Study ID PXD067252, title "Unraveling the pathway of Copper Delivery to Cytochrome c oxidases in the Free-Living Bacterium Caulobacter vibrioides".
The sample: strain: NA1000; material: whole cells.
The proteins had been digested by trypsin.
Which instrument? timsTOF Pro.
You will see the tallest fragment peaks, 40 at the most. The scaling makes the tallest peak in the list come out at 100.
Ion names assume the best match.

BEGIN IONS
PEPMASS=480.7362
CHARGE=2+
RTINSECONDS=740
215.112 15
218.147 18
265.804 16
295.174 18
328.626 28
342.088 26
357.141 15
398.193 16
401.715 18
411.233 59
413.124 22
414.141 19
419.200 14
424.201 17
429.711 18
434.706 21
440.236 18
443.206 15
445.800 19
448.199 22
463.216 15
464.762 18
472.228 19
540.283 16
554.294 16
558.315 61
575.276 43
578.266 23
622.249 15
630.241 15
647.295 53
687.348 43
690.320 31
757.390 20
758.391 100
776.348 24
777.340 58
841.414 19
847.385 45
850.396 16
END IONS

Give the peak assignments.
y2 at 218.15, y4 at 448.20, y6 at 647.30, y7 at 776.35, y8 at 847.39, y8++ at 424.20, p-NH3++ at 472.23

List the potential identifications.
LAEAQDDAK (99%)